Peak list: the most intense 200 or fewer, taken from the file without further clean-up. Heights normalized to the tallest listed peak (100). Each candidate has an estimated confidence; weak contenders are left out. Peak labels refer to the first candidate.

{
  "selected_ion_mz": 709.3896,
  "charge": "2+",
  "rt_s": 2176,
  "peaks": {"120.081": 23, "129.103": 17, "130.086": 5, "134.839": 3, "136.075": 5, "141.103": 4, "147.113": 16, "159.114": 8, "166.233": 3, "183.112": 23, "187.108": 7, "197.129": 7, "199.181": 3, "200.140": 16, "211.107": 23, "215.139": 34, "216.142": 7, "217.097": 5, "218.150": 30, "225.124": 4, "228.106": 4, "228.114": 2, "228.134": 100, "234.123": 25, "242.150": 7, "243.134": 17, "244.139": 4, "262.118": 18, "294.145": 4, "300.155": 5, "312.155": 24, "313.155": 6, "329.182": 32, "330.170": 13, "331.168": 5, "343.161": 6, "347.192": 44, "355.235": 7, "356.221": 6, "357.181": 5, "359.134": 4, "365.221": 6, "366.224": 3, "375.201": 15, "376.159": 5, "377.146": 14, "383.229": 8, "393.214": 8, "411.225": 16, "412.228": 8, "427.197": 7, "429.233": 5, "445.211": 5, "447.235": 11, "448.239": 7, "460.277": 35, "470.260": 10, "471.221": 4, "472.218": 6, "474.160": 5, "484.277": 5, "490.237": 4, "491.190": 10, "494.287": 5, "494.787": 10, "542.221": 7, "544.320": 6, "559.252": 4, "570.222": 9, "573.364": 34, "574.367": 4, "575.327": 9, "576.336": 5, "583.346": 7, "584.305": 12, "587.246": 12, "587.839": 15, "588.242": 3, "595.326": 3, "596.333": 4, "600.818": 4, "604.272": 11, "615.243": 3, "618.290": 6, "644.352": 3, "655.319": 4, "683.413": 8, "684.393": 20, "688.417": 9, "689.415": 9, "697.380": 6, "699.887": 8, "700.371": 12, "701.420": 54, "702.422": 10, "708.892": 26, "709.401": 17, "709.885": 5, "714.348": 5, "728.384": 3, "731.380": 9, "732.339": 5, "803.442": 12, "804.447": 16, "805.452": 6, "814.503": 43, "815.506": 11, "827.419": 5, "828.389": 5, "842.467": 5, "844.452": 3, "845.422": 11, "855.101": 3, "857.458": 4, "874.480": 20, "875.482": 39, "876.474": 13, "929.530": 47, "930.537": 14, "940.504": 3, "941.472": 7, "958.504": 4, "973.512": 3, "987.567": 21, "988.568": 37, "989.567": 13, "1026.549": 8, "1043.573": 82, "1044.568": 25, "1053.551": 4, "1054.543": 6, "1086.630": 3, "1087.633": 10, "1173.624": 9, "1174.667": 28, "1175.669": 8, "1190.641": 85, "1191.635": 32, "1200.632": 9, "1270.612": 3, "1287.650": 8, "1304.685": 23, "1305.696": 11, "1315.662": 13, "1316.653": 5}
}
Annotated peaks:
228.134,b2
1190.641,y10
1043.573,y9
701.420,y6
929.530,y8
347.192,y3
814.503,y7
460.277,y4
573.364,y5
1191.635,y10 13C
329.182,y3-18
218.150,y2
1044.568,y9 13C
234.123,int(NF-28)
120.081,immonium F
211.107,b2-17
1304.685,y11
684.393,y6-17
262.118,int(NF)
129.103,y1-18
147.113,y1
200.140,a2
375.201,b3
377.146,int(FND)
930.537,y8 13C
330.170,y3-17
587.246,b5-17
815.506,y7 13C
845.422,b7
604.272,b5
1305.696,y11 13C
470.260,int(DIQL)
702.422,y6 13C
491.190,int(NFND)
1200.632,b10
1173.624,y10-17
1287.650,y11-17
1026.549,y9-17
683.413,y6-18
355.235,int(IQL)
242.150,int(IQ)
941.472,b8-17
343.161,int(NDI)
472.218,b4-17
356.221,int(LIE)
828.389,b7-17
484.277,int(QLIE)
130.086,y1-17
376.159,int(NFN)
574.367,y5 13C
958.504,b8
471.221,int(NDIQ)
Likeliest peptide: INFNDIQLIEAK, 99%
Monoisotopic mass: 1416.7613 Da
Error: +2.4 ppm
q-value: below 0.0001
From protein: Two component transcriptional regulator, LytTR family (Celly_1235, F0RGN4)
Location: 152-163
Taxon: Cellulophaga lytica
Further peaks fit a co-eluting peptide: ELSVLADIKNWK (2+), giving b2 243.134, b4 429.233, y3 447.235, y4 575.327, y5 688.417, b7 728.384, y6 803.442, y7 874.480, y8 987.567, y9 1086.630

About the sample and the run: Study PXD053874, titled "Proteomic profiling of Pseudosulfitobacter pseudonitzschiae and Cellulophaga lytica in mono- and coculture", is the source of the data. The study's record names Cellulophaga lytica and Pseudosulfitobacter pseudonitzschiae. Conditions of this sample: material: cells from agar colonies; medium: RMAR agar (1.2% agar). The digest was prepared with trypsin. Fragmentation by HCD; spectra measured on Orbitrap Exploris 480.